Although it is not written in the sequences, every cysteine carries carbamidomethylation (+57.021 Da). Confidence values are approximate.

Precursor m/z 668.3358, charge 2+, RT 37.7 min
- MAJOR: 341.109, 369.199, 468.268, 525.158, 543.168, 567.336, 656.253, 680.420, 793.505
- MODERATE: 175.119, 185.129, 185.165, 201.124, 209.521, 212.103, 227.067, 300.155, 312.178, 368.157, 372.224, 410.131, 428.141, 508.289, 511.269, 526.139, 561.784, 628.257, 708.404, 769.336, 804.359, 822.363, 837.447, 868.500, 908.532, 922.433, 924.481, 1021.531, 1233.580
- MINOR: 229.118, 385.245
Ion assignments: 175.119 is y1 | 201.124 is internal DI-CO | 227.067 is b2 | 229.118 is internal DI | 312.178 is y2 | 341.109 is b3 | 369.199 is y3 | 410.131 is b4-H2O | 428.141 is b4 | 468.268 is y4 | 525.158 is b5-H2O | 526.139 is b5-NH3 | 543.168 is b5 | 567.336 is y5 | 628.257 is a6 | 656.253 is b6 | 680.420 is y6 | 769.336 is b7 | 793.505 is y7 | 908.532 is y8
Best candidate: (pyro)-QDNSDIIVVGHR [very strong]
Chemical formula: C56H90N18O20
Monoisotopic mass: 1334.6579 Da
Error: -0.6 ppm
Explained intensity: 77%
Backbone bonds with an ion: 10 of 11
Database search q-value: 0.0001

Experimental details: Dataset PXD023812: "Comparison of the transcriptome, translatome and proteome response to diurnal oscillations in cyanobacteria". The sample material stems from Synechocystis sp. PCC 6803 substr. GT-I. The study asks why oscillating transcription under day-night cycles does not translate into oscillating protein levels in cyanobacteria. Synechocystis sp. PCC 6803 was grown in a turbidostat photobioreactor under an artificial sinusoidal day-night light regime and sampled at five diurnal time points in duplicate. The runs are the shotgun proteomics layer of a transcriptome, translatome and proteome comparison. Sample details: strain: PCC 6803 substrain GT-I; material: cells; medium: BG-11; setting: turbidostat photobioreactor, artificial day-night light regime, 7% CO2. Digest: trypsin. Note that the data were acquired on Q Exactive HF with HCD fragmentation.